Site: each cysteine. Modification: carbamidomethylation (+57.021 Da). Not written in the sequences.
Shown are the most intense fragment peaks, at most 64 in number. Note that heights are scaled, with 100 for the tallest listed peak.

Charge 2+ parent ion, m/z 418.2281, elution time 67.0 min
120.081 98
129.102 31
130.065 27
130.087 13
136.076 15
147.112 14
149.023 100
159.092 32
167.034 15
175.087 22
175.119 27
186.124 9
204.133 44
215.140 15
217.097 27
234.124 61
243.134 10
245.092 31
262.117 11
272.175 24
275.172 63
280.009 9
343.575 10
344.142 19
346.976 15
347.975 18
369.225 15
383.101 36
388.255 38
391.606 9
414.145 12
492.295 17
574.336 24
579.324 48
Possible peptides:
* NFWLAGK, probability 0.99
PTMs: none | Formula: C41H58N10O9 | Calculated mass: 834.4388 Da | Mass error: +3.4 ppm | Bonds covered: 5 of 6 | Measured neutral mass: 834.442 Da | Stretches of unproven order: N1-F2
Ions assigned:
120.081 98 imm(F)
129.102 31 y1-H2O
130.065 27 unassigned
130.087 13 y1-NH3
136.076 15 unassigned
147.112 14 y1
149.023 100 unassigned
159.092 32 imm(W)
167.034 15 unassigned
175.087 22 unassigned
175.119 27 unassigned
186.124 9 y2-H2O
204.133 44 y2
215.140 15 unassigned
217.097 27 unassigned
234.124 61 a2
243.134 10 unassigned
245.092 31 b2-NH3
262.117 11 b2
272.175 24 unassigned
275.172 63 y3
280.009 9 unassigned
343.575 10 unassigned
344.142 19 unassigned
346.976 15 unassigned
347.975 18 unassigned
369.225 15 unassigned
383.101 36 unassigned
388.255 38 y4
391.606 9 unassigned
414.145 12 unassigned
492.295 17 unassigned
574.336 24 y5
579.324 48 unassigned

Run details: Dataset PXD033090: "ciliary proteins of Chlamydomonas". The biological source of the sample is Chlamydomonas reinhardtii. The proteins were cleaved with trypsin. The instrument in this experiment was Q Exactive HF; ions were fragmented by HCD.